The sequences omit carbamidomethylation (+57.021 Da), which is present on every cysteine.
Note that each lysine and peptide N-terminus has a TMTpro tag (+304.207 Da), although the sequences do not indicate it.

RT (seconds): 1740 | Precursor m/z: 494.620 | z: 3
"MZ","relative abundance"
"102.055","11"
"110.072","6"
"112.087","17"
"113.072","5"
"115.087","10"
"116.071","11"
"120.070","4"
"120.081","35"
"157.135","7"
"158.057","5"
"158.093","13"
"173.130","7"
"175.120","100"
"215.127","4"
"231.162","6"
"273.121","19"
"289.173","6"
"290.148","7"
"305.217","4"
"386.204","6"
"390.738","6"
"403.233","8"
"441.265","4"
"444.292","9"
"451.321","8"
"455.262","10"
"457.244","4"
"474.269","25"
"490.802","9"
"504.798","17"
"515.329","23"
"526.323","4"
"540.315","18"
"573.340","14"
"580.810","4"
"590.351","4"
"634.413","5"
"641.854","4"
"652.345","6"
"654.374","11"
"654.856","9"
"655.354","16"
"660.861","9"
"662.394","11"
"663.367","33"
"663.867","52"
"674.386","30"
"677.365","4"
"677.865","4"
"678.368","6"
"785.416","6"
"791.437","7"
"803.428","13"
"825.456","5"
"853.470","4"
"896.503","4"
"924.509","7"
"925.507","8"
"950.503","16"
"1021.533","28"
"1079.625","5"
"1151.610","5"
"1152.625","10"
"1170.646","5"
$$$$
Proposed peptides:
  RAFETVAIDR	favoured
  RAFETVALDR	outside chance
These differ only by I and L, which have the same mass.
Observed mass: 1480.838 Da
Fragment ions for the leading candidate:
175.120: y1
120.081: Imm-F
674.386: y6
1021.533: y9
474.269: y4
515.329: b2-NH3
273.121: y2-NH3
540.315: b7++
504.798: b6++
112.087: Imm-R-NH3
950.503: y8
573.340: y5
803.428: y7
158.093: y1-NH3
662.394: b3-NH3
102.055: Imm-E
654.374: b9++
455.262: b5++
403.233: y3
290.148: y2
791.437: b4-NH3
231.162: b1++
386.204: y3-NH3
785.416: y7-H2O
1079.625: b7
305.217: whole tag
457.244: y4-NH3

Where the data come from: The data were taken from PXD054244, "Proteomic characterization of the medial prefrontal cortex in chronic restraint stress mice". This sample is of Mus musculus origin. Sample conditions: material: medial prefrontal cortex. The peptides result from digestion with trypsin. Instrument: Orbitrap Fusion Lumos.